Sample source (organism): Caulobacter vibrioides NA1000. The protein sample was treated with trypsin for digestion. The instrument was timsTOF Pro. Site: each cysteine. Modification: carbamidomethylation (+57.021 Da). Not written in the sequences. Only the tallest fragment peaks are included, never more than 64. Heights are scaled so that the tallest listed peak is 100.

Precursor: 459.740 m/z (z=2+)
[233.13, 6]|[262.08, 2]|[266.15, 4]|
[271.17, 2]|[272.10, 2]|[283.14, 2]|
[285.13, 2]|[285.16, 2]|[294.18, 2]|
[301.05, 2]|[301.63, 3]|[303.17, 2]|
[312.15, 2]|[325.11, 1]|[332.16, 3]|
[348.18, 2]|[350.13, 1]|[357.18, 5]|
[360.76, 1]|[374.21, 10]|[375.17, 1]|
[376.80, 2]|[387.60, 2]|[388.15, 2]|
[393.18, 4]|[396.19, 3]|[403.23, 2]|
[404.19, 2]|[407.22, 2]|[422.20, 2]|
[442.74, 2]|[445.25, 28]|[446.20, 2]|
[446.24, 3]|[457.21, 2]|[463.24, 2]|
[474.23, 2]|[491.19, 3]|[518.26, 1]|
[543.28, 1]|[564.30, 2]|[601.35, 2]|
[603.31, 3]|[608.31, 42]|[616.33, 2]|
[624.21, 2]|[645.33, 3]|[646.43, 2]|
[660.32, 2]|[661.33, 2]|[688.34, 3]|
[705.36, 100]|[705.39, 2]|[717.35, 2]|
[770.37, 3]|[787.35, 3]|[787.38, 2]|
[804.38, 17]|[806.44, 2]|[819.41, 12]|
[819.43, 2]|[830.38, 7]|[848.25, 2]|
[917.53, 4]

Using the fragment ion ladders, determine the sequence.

Precursor m/z = 459.740, charge = 2+, neutral mass = 917.465 Da.

From the C-terminus, the y series, with water plus one proton (19.018) as its origin:
y(n) 303.17: +284.15 = a gap that may be Q + R (this step gives no order)
y(n) 374.21: +71.04 = A
y(n) 445.25: +71.04 = A
y(n) 608.31: +163.06 = Y
y(n) 705.36: +97.05 = P
y(n) 819.41: +114.05 = N
From the end of the y ladder to the whole peptide (MH+): 99.06 = V

Result: VNPYAA(284.15 Da), incomplete where a mass is shown.

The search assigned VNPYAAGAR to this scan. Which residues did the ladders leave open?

284.15: GAR, 284.160 by calculation
The peptide's calculated mass is 917.472 Da.

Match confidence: 0.99
Explained peaks:
y3	303.17
y4-NH3	357.18
y4	374.21
y5	445.25
int. NPYA	446.20
b4-NH3	457.21
b4	474.23
y6	608.31
y7-NH3	688.34
y7	705.36
y8	819.41